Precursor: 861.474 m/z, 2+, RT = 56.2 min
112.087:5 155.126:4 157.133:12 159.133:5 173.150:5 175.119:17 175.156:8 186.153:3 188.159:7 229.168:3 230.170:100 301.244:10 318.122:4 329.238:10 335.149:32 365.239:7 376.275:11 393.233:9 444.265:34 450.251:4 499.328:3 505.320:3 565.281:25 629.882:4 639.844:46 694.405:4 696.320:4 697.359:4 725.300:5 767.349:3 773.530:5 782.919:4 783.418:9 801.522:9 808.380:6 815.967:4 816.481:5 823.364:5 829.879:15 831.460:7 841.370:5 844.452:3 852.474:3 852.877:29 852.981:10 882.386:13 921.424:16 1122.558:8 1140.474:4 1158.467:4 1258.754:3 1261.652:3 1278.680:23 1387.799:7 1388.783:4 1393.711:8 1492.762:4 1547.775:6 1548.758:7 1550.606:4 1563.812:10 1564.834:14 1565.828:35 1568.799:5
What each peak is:
  112.09 immonium R-NH3
  175.12 y1+
  230.17 tag ion
  301.24 a1+
  318.12 y2-NH3+
  329.24 b1+
  335.15 y2+
  444.27 b2+
  499.33 b5++
  629.88 b7++
  639.84 y8++
  694.41 b8++
  697.36 y9++
  725.30 y5+
  773.53 a3+
  801.52 b3+
  852.47 parent-H2O++
  921.42 y7+
  1258.75 b7+
  1261.65 y8-NH3+
  1278.68 y8+
  1387.80 b8+
  1393.71 y9+
Candidate: (tmt)-VDK(tmt)PVFNEC(cam)R
Confidence: 0.99
Alternatives: none in contention
Molecular formula: C70[13C]8H126N18[15N]2O21S
Calculated monoisotopic mass: 1720.9336 Da
Intensity explained: 51%
Bonds covered: 7 of 9
Observed mass: 1720.933 Da
Order not shown by the fragments: P4-V5, F6-N7

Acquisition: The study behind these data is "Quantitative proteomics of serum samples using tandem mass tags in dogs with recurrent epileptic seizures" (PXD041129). Sampled organism(s): Canis lupus. Conditions of this sample: material: serum. Peptides were generated by digestion with trypsin. The data come from Q Exactive.